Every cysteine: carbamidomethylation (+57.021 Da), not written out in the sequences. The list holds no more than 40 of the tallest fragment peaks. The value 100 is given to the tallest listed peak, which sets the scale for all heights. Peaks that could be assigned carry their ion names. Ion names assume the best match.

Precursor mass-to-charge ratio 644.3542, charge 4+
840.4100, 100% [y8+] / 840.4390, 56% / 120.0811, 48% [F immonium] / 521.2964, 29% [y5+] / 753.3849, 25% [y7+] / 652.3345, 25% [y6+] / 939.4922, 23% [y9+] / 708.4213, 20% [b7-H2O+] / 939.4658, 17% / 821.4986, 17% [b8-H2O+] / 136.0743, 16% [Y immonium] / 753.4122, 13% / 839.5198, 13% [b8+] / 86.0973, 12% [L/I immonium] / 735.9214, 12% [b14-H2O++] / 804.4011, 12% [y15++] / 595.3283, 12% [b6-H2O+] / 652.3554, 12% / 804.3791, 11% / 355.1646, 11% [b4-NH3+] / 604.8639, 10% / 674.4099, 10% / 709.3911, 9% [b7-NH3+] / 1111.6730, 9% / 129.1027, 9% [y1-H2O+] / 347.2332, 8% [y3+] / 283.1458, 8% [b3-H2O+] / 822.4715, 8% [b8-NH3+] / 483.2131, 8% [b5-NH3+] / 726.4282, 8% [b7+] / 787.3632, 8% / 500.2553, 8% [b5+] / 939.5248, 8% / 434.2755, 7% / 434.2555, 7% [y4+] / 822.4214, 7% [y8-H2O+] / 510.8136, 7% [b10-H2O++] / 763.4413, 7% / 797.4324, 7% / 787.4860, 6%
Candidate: QTAAQLILKAISSYFVSTMSSSIK
Estimated confidence: highly likely, 90%
Chemical formula: C115H192N28O36S
Monoisotopic mass: 2573.3775 Da
Precursor mass error: +4.0 ppm
Bond coverage: 11 of 23
Protein's organism: Homo sapiens
Neutral mass: 2573.388 Da

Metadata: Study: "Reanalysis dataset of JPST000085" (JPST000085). Material from Homo sapiens was analysed. iPSC (585A1) protein digest analysed without prefractionation on a 2-m monolithic silica C18 capillary column, TripleTOF 5600; searched with ProteinPilot, X!Tandem and Comet against UniProt/Swiss-Prot human, 1% FDR. Cleavage enzyme: trypsin. What were the spectra measured on? TripleTOF 5600.